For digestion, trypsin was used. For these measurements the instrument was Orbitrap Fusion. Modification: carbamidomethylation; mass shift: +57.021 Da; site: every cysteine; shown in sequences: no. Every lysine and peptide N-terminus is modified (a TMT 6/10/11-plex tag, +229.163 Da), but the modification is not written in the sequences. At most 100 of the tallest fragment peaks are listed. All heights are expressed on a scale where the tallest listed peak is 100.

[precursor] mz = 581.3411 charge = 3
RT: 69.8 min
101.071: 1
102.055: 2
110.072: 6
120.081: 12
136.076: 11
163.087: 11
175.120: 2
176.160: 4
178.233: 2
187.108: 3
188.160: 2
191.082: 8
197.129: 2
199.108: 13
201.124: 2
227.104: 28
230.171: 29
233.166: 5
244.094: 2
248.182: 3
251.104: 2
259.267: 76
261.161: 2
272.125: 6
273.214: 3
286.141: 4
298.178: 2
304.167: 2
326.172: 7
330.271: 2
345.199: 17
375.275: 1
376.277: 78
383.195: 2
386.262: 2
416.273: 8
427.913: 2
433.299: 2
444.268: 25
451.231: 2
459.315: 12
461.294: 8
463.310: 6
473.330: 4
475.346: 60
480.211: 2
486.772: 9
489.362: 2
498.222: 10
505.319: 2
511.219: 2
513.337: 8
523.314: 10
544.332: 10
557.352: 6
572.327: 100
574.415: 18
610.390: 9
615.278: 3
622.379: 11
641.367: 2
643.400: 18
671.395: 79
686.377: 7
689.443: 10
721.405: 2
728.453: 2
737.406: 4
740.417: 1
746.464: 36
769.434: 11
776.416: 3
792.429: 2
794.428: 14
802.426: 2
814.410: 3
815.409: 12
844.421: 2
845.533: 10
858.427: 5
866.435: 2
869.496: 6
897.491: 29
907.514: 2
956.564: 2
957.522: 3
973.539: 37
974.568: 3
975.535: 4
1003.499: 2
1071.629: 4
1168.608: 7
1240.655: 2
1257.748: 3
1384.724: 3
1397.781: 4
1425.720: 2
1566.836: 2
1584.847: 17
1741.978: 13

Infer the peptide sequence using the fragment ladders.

Precursor neutral mass is 1741.001 Da (m/z 581.3411, charge state 3+).

y ladder as read from the C-terminus, with water plus a proton (19.018) as the base:
y1 376.277: +357.259 = K(+229.16)
y2 475.346: +99.069 = V
y3 574.415: +99.069 = V
y4 689.443: +115.028 = D
y5 746.464: +57.021 = G
y6 845.533: +99.069 = V
y7 974.568: +129.035 = E
y8 1071.629: +97.061 = P
Between the last y ion and the whole peptide (MH+): 670.38 = a gap, left open

The b ions, taken from the N-terminus, build up from a proton (1.007):
b1 345.199: +344.192 = D with the terminal +229.16
b2 444.268: +99.069 = V
b3 572.327: +128.059 = Q
b4 671.395: +99.068 = V
b6 897.491: +226.096 = a mass that would fit E + P
b? 1168.608: +271.117 = a mass that would fit D + R
Last b ion to whole peptide (MH+, less water): 555.39 = a gap, left open

With a calculated mass of 1741.003 Da, DVQVPEVGDVVK is the matched peptide.

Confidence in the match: 99%
What each peak is:
572.327  b(3)
671.395  b(4)
376.277  y(1)
475.346  y(2)
746.464  y(5)
230.171  cleaved tag
897.491  b(6)
227.104  internal-PE
444.268  b(2)
574.415  y(3)
643.400  a(4)
345.199  b(1)
199.108  internal-PE-CO
689.443  y(4)
498.222  internal-PEVGD
845.533  y(6)
544.332  a(3)
416.273  a(2)
326.172  internal-VPE
1168.608  b(9)
272.125  internal-VGD
869.496  a(6)
286.141  internal-EVG
1071.629  y(8)
974.568  y(7)
728.453  y(5)-H2O
641.367  y(10)-NH3^2
383.195  internal-PEVG
956.564  y(7)-H2O
102.055  Imm-E
197.129  internal-VP
101.071  Imm-Q